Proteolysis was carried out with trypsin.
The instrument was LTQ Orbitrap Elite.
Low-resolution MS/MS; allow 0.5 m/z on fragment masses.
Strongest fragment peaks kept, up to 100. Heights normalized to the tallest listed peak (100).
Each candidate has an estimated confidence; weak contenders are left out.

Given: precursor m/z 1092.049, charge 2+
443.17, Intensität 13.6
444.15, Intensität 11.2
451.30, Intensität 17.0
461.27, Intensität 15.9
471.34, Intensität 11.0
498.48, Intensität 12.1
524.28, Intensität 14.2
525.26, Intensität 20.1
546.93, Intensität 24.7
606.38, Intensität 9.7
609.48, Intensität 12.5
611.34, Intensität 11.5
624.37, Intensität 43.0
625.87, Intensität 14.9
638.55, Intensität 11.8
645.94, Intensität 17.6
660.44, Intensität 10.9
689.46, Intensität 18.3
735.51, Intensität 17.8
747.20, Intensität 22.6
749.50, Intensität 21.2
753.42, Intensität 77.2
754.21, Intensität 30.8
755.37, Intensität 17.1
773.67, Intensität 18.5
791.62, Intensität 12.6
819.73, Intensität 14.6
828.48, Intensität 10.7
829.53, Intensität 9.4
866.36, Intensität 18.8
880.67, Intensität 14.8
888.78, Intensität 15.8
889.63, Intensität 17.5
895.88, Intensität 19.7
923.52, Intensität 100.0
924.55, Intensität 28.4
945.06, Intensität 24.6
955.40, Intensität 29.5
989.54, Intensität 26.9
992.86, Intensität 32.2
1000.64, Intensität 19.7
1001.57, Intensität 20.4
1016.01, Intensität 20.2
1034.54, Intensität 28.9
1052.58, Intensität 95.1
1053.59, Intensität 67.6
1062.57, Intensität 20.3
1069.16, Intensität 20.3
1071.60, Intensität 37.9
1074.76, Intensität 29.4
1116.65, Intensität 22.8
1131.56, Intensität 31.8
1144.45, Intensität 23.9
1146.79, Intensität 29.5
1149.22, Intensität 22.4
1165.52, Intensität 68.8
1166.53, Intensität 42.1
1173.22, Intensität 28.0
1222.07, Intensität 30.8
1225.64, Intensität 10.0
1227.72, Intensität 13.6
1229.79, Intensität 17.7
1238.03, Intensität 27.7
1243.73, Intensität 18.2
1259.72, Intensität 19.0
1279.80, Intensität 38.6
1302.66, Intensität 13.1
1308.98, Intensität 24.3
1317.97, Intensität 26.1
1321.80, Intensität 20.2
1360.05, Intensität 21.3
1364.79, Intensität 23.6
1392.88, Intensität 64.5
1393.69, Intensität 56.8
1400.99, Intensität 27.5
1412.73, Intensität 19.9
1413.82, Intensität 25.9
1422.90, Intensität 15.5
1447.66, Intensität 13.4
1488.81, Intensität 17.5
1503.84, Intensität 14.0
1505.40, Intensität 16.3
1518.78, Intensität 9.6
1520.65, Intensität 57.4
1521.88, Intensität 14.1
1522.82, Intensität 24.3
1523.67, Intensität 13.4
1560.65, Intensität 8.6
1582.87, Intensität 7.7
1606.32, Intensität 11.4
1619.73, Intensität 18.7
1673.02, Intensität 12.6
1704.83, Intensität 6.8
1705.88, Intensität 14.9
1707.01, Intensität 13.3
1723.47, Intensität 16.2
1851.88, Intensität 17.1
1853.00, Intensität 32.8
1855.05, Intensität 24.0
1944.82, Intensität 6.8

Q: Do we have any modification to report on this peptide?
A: Yes, this peptide has a heavy SILAC label on R18.

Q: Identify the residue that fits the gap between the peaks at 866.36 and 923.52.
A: gap=57.16; residue=glycine (G); residue mass=57.02

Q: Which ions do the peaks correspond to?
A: 461.27: y3 +EFR(+10), 624.37: y4 +Y, 753.42: y5 +E, 866.36: y6 +L, 923.52: y7 +G, 1052.58: y8 +E, 1165.52: y9 +I, 1392.88: y11 +NL, 1520.65: y12 +Q, 1619.73: y13 +V, 791.62: b7, 1131.56: b10 +NLI, 1851.88: b16, 606.38: y4-H2O, 1034.54: y8-H2O, 1503.84: y12-NH3, 1000.64: b9-H2O, 1001.57: b9-NH3, 1243.73: b11-NH3, 1412.73: b13-H2O, 1413.82: b13-NH3, 1704.83: b15-H2O, 1705.88: b15-NH3, 924.55: y7 13C, 1053.59: y8 13C, 1166.53: y9 13C, 1393.69: y11 13C

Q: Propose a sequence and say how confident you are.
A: ETVFSVQNLIEGLEYEFR(+10)
ID confidence: 99%

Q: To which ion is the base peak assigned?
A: The identity of the m/z 923.52 peak is y7: the last 7 residues (GLEYEFR), charge 1+.

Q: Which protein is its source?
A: Titin (Ttn, A2ASS6), residues 32670 to 32687.

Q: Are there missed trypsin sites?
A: The peptide contains none.